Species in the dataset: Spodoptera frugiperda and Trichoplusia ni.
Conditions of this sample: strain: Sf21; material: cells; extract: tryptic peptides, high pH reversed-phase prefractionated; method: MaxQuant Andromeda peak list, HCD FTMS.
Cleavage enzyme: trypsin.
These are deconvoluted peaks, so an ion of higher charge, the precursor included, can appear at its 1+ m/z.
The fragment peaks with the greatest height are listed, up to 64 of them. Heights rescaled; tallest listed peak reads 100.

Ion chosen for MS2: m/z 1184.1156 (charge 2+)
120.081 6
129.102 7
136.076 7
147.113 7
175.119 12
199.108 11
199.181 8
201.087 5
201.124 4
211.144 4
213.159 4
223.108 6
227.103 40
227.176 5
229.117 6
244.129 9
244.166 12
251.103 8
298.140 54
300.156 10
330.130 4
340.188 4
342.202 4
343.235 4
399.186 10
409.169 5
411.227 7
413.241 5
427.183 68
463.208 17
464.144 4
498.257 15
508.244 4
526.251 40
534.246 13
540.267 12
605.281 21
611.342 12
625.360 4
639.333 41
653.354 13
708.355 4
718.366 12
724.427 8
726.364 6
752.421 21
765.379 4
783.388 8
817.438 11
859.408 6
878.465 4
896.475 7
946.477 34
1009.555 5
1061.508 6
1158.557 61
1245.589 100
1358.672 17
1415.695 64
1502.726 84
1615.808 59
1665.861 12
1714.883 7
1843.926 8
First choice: LLPEAEVLSGISPDEVIAAGC[Carbamidomethyl]AR
Chance of being right: 99%
Chemical formula: C102H171N27O35S
Share of listed intensity explained: 83%
Bonds covered: 17 of 22
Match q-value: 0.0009
Order not fixed by the main ion series: P3-A5, G20-A22
Ions assigned: 175.12 -> y1, 199.11 -> internal-PE-CO, 199.18 -> a2, 201.09 -> internal-EA, 201.12 -> internal-LS, 211.14 -> internal-LP, 213.16 -> internal-VL, 227.10 -> internal-PE, 227.18 -> b2, 229.12 -> internal-EV, 298.14 -> internal-PEA, 300.16 -> internal-AEV, 330.13 -> internal-EAE, 340.19 -> internal-LPE, 342.20 -> internal-EVL, 411.23 -> internal-LPEA, 413.24 -> internal-AEVL, 427.18 -> internal-PEAE, 463.21 -> y4, 526.25 -> internal-PEAEV, 534.25 -> y5, 605.28 -> y6, 639.33 -> internal-PEAEVL, 653.35 -> b6, 708.36 -> y14 2+, 718.37 -> y7, 724.43 -> a7, 752.42 -> b7, 817.44 -> y8, 946.48 -> y9, 1009.56 -> b10, 1061.51 -> y10, 1158.56 -> y11, 1245.59 -> y12, 1358.67 -> y13, 1415.70 -> y14, 1502.73 -> y15, 1615.81 -> y16, 1714.88 -> y17, 1843.93 -> y18